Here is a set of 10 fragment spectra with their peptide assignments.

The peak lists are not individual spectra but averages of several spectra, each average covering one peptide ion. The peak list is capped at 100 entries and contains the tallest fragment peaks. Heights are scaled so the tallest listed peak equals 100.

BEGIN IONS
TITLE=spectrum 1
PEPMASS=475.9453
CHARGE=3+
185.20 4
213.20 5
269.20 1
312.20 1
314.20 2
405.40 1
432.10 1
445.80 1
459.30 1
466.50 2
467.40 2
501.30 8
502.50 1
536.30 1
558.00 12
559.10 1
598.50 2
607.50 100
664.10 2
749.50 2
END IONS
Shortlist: {"VIVIGTHGIFQNK": 0.90}
Formula: C66H108N18O17
Monoisotopic mass: 1424.8140 Da
Order not shown by the fragments: G5-K13
Ion assignments: 185.20 a2+ | 213.20 b2+ | 501.30 y9++ | 558.00 y10++ | 598.50 y11-H2O++ | 607.50 y11++ | 664.10 y12++

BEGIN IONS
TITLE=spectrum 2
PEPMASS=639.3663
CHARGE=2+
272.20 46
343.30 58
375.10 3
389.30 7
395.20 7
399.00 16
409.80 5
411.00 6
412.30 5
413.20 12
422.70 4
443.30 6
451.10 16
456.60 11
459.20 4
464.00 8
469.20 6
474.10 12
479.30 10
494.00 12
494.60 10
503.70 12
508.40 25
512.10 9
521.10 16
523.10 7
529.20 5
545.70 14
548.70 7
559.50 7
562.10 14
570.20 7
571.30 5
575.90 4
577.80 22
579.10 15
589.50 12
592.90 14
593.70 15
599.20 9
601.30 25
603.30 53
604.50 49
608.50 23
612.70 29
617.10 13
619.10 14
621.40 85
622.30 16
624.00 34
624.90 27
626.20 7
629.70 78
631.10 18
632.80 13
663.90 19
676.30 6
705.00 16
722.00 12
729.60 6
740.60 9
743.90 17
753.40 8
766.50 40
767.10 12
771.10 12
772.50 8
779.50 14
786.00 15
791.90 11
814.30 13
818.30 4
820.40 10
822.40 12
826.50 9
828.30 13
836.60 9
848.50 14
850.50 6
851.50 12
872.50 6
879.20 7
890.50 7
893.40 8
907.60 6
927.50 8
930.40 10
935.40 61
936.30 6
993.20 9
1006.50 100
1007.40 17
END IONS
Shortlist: {"VDALLYFIAPR": 0.99}
Formula: C62H96N14O15
Monoisotopic mass: 1276.7180 Da
Order not shown by the fragments: V1-L4, P10-R11
Ion assignments: 272.20 y2+ | 343.30 y3+ | 399.00 b4+ | 512.10 b5+ | 603.30 y5+ | 766.50 y6+ | 822.40 b7+ | 935.40 b8+ | 936.30 b8+ iso1 | 1006.50 b9+ | 1007.40 b9+ iso1

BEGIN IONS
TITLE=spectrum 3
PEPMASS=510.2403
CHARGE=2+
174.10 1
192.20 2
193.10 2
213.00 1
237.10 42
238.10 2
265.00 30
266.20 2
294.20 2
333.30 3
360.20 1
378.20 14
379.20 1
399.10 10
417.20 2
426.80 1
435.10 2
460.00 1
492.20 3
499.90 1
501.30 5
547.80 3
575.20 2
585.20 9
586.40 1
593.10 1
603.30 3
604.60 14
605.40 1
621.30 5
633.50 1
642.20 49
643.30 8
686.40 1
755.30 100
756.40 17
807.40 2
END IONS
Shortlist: {"TYLGWWGH": 0.99}
Formula: C51H62N12O11
Monoisotopic mass: 1018.4661 Da
Order not shown by the fragments: T1-Y2, G7-H8
Ion assignments: 237.10 a2+ | 265.00 b2+ | 378.20 b3+ | 379.20 b3+ iso1 | 399.10 y3+ | 435.10 b4+ | 501.30 p-H2O++ | 585.20 y4+ | 603.30 b5-H2O+ | 621.30 b5+ | 642.20 y5+ | 643.30 y5+ iso1 | 755.30 y6+ | 756.40 y6+ iso1 | 807.40 b6+

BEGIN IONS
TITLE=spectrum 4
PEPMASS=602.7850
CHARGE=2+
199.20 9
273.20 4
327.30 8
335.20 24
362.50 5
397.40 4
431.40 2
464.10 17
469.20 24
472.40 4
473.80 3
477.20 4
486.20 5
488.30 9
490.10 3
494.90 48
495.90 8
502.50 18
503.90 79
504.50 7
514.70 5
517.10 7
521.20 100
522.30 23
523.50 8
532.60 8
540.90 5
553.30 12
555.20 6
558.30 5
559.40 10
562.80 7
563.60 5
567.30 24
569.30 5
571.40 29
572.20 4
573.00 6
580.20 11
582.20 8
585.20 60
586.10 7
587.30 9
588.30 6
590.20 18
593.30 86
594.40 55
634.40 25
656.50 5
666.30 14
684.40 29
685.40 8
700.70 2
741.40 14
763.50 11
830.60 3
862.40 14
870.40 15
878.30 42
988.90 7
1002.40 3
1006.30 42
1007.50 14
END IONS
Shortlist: {"VVQDELGEC(+57.02)R": 0.99}
Formula: C48H81N15O19S
Monoisotopic mass: 1203.5554 Da
Order not shown by the fragments: C9-R10
Ion assignments: 199.20 b2+ | 327.30 b3+ | 335.20 y2+ | 464.10 y3+ | 494.90 y8-H2O++ | 503.90 y8++ | 521.20 y4+ | 522.30 y4+ iso1 | 553.30 b5-H2O+ or y9++ | 571.40 b5+ | 593.30 p-H2O++ | 634.40 y5+ | 666.30 b6-H2O+ | 684.40 b6+ | 685.40 b6+ iso1 | 741.40 b7+ | 763.50 y6+ | 870.40 b8+ | 878.30 y7+ | 1006.30 y8+

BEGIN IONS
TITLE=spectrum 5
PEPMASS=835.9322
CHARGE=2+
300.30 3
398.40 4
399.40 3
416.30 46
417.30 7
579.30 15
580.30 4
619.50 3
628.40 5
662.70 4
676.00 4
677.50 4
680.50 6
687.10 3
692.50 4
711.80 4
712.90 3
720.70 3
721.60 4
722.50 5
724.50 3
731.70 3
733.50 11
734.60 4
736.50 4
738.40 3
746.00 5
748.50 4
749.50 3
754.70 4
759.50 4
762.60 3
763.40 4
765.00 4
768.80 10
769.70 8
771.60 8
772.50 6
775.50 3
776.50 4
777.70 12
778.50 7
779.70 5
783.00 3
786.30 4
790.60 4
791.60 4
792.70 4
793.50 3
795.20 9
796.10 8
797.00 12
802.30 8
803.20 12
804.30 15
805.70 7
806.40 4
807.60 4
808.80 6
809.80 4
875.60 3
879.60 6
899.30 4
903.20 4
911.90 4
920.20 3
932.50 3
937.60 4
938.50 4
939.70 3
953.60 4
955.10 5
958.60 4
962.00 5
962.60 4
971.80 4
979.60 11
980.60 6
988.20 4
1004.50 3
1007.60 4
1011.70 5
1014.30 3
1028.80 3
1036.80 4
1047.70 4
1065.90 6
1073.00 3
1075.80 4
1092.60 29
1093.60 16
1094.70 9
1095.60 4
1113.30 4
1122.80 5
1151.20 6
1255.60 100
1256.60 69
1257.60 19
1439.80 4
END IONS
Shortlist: {"TFGASLRVM(+15.99)LYPSNV": 0.99}
Formula: C75H119N19O22S
Monoisotopic mass: 1669.8498 Da
Order not shown by the fragments: T1-R7, V8-M9, P12-S13
Ion assignments: 416.30 y4+ | 417.30 y4+ iso1 | 579.30 y5+ | 580.30 y5+ iso1 | 692.50 y6+ | 733.50 b7+ | 734.60 b7+ iso1 | 777.70 b14++ | 938.50 y8+ | 962.60 b9-NH3+ | 979.60 b9+ | 980.60 b9+ iso1 | 1092.60 b10+ | 1093.60 b10+ iso1 | 1255.60 b11+ | 1256.60 b11+ iso1 | 1439.80 b13+

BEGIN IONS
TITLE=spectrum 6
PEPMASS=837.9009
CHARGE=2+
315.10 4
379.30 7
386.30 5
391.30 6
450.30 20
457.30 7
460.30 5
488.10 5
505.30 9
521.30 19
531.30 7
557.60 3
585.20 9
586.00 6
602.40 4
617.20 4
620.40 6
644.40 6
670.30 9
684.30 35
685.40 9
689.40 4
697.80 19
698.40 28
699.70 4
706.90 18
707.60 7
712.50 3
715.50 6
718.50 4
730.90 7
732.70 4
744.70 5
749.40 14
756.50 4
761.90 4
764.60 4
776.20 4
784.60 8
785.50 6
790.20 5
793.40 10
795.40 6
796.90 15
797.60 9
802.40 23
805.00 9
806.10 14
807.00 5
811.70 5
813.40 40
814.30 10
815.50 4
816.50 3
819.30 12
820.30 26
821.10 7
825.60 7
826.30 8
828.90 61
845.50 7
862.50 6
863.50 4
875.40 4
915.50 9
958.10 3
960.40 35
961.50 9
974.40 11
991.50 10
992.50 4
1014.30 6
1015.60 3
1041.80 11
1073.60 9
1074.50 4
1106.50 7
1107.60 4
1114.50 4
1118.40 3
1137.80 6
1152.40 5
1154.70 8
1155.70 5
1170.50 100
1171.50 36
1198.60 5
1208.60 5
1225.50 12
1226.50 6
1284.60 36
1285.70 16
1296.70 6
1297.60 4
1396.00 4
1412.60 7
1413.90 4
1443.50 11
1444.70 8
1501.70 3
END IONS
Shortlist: {"YVQNPLFEYAAM(+15.99)GR": 0.99}
Formula: C76H111N19O22S
Monoisotopic mass: 1673.7872 Da
Order not shown by the fragments: Y1-V2, G13-R14
Ion assignments: 379.30 y3+ | 391.30 b3+ | 450.30 y4+ | 488.10 b4-NH3+ | 505.30 b4+ | 521.30 y5+ | 585.20 b5-NH3+ | 602.40 b5+ | 684.30 y6+ | 685.40 y6+ iso1 | 698.40 b6-NH3+ | 706.90 y12++ | 715.50 b6+ | 795.40 y7-H2O+ | 813.40 y7+ | 814.30 y7+ iso1 | 828.90 p-H2O++ | 845.50 b7-NH3+ | 862.50 b7+ | 863.50 b7+ iso1 | 960.40 y8+ | 961.50 y8+ iso1 | 974.40 b8-NH3+ | 991.50 b8+ | 992.50 b8+ iso1 | 1073.60 y9+ | 1074.50 y9+ iso1 | 1154.70 b9+ | 1155.70 b9+ iso1 | 1170.50 y10+ | 1171.50 y10+ iso1 | 1208.60 b10-NH3+ | 1225.50 b10+ | 1226.50 b10+ iso1 | 1284.60 y11+ | 1285.70 y11+ iso1 | 1296.70 b11+ | 1297.60 b11+ iso1 | 1412.60 y12+ | 1443.50 b12+ | 1444.70 b12+ iso1

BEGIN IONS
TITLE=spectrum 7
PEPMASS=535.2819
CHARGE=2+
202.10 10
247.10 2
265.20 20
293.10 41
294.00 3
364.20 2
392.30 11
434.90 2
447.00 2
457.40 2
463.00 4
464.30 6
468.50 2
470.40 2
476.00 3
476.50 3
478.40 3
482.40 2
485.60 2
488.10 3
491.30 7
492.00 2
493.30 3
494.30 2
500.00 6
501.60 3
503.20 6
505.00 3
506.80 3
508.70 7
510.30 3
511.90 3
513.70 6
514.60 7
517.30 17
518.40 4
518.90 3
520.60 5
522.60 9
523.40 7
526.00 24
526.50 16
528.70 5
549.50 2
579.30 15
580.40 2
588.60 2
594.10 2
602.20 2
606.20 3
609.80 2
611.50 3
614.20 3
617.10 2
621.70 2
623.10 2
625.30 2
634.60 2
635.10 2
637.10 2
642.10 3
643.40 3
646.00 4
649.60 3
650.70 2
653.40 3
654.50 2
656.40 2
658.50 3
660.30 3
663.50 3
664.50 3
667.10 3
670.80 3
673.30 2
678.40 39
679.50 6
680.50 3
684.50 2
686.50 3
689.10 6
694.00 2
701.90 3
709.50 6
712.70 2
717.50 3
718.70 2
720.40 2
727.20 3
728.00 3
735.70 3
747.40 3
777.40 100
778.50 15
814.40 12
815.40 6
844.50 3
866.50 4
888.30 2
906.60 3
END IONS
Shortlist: {"YEVVDFLGK": 0.99}
Formula: C51H76N10O15
Monoisotopic mass: 1068.5492 Da
Order not shown by the fragments: F6-L7, G8-K9
Ion assignments: 265.20 a2+ | 293.10 b2+ | 364.20 a3+ | 392.30 b3+ | 464.30 y4+ | 491.30 b4+ | 526.00 p-H2O++ | 579.30 y5+ | 580.40 y5+ iso1 | 606.20 b5+ | 678.40 y6+ | 679.50 y6+ iso1 | 777.40 y7+ | 778.50 y7+ iso1 | 866.50 b7+ | 906.60 y8+

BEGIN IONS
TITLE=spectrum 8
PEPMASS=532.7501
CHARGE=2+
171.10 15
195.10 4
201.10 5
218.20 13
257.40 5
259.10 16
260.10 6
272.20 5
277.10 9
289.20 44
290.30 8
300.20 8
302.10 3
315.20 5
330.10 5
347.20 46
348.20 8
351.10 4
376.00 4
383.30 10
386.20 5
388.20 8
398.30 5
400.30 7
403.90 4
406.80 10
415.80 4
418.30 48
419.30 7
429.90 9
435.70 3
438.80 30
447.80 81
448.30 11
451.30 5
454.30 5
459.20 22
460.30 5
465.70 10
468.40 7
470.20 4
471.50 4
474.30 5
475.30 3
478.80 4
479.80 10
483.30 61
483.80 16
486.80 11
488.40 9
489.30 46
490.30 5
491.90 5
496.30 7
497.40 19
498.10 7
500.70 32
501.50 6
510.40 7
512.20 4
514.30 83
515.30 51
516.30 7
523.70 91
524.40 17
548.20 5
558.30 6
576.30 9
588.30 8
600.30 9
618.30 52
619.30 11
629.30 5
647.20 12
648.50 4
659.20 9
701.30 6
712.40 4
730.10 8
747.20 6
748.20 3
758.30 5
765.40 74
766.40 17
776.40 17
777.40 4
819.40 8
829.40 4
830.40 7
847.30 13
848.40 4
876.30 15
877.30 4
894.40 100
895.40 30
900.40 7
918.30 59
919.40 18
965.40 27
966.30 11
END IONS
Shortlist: {"VAEM(+15.99)EAEAAK": 0.99}
Formula: C43H73N11O18S
Monoisotopic mass: 1063.4856 Da
Order not shown by the fragments: none
Ion assignments: 171.10 b2+ | 201.10 y2-NH3+ | 218.20 y2+ | 289.20 y3+ | 300.20 b3+ | 383.30 y7++ | 400.30 y4-H2O+ | 418.30 y4+ | 447.80 y8++ | 483.30 y9++ | 489.30 y5+ | 490.30 y5+ iso1 | 523.70 p-H2O++ | 558.30 b5-H2O+ | 576.30 b5+ | 600.30 y6-H2O+ | 618.30 y6+ | 619.30 y6+ iso1 | 629.30 b6-H2O+ | 647.20 b6+ | 758.30 b7-H2O+ | 765.40 y7+ | 766.40 y7+ iso1 | 776.40 b7+ | 777.40 b7+ iso1 | 819.40 a8+ | 829.40 b8-H2O+ | 847.30 b8+ | 848.40 b8+ iso1 | 894.40 y8+ | 895.40 y8+ iso1 | 900.40 b9-H2O+ | 918.30 b9+ | 919.40 b9+ iso1 | 965.40 y9+ | 966.30 y9+ iso1

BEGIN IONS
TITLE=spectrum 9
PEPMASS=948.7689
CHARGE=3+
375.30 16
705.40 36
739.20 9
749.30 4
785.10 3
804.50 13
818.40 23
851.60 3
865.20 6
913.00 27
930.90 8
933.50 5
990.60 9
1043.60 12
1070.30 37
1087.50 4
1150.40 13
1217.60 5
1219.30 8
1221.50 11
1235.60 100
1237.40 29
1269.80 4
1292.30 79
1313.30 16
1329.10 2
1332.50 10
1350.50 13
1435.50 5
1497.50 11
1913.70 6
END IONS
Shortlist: {"YWSPDSEEGSVLFDDGELLC(+57.02)GILDK": 0.90}
Formula: C126H186N28O45S
Monoisotopic mass: 2843.2848 Da
Order not shown by the fragments: Y1-E7, E8-V11, D14-E17, G21-I22, D24-K25
Ion assignments: 375.30 y3+ | 705.40 y6+ | 739.20 y13-NH3++ or y13-H2O++ | 749.30 b13++ | 804.50 y14++ | 818.40 y7+ | 865.20 b7+ | 990.60 y18++ | 1043.60 y9-NH3+ | 1070.30 b19++ | 1150.40 b20++ | 1219.30 b11-H2O+ | 1235.60 b22++ | 1237.40 b11+ | 1292.30 b23++ | 1350.50 b12+ | 1497.50 b13+ | 1913.70 b17+

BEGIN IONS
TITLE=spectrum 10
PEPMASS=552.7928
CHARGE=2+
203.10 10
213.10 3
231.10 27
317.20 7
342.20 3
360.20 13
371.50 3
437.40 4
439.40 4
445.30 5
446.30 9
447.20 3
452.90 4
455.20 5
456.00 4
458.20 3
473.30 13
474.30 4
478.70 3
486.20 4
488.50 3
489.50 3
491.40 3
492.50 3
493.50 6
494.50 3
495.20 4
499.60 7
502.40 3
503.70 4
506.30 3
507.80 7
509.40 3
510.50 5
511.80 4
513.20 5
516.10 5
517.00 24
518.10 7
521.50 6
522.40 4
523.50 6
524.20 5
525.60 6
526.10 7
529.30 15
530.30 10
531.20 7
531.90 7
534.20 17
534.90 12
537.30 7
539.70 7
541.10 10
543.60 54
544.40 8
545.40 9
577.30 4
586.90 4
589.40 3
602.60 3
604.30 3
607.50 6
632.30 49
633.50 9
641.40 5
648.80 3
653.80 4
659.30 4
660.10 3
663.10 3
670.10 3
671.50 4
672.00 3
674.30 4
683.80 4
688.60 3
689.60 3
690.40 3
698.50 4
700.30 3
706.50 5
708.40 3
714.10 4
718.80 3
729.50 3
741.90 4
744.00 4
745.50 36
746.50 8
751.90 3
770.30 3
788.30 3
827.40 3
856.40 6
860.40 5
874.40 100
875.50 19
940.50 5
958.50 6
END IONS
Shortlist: {"TEELSVEGIK": 0.99}
Formula: C47H81N11O19
Monoisotopic mass: 1103.5710 Da
Order not shown by the fragments: T1-E2, E7-I9
Ion assignments: 203.10 a2+ | 213.10 b2-H2O+ | 231.10 b2+ | 342.20 b3-H2O+ | 360.20 b3+ | 445.30 a4+ | 446.30 y4+ | 447.20 y4+ iso1 | 455.20 b4-H2O+ | 473.30 b4+ | 474.30 b4+ iso1 | 543.60 p-H2O++ | 545.40 y5+ | 632.30 y6+ | 641.40 b6-H2O+ | 659.30 b6+ | 745.50 y7+ | 746.50 y7+ iso1 | 827.40 b8-H2O+ | 874.40 y8+ | 875.50 y8+ iso1 | 940.50 b9-H2O+ | 958.50 b9+

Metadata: Organism(s): Schizosaccharomyces pombe. Precursor fragmentation: CID. Fragments were measured at unit resolution, so match them within 0.5 m/z.